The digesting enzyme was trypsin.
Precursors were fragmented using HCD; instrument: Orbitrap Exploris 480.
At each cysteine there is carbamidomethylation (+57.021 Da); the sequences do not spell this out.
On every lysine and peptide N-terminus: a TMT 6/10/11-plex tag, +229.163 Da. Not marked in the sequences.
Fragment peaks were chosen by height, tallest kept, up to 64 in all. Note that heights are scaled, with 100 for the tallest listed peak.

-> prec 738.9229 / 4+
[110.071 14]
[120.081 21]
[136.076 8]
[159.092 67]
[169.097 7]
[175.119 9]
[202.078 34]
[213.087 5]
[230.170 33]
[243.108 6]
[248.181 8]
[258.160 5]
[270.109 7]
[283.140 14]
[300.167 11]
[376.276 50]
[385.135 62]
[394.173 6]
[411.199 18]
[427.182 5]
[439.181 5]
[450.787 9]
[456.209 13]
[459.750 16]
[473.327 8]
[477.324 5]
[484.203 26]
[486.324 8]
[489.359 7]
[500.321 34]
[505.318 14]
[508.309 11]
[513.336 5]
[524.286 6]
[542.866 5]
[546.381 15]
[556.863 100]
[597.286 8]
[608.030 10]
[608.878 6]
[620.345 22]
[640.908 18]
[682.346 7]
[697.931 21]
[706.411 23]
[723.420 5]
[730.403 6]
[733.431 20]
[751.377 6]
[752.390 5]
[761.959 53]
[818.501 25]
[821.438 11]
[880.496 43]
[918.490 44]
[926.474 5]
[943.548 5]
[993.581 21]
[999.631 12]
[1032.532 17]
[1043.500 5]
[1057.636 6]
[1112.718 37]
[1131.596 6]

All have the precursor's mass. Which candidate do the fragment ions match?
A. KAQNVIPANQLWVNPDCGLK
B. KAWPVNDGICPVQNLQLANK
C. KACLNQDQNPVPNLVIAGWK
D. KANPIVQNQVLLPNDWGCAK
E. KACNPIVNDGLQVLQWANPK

Answer: A (KAQNVIPANQLWVNPDCGLK). Counting the matched b and y ions gives 18 for A, 1 for B, 2 for C, 1 for D and 3 for E.

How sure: 0.99
Matched peaks:
376.28 → y1
489.36 → y2
546.38 → y3
706.41 → y4
821.44 → y5
918.49 → y6
459.75 → y6++
1032.53 → y7
1131.60 → y8
450.79 → b4++
999.63 → b5
500.32 → b5++
1112.72 → b6
556.86 → b6++
640.91 → b8++
697.93 → b9++
761.96 → b10++
818.50 → b11++
169.10 → int. PA
213.09 → int. PD
243.11 → int. QN
283.14 → int. PAN
411.20 → int. PANQ
524.29 → int. PANQL
159.09 → Imm-W
230.17 → tag ion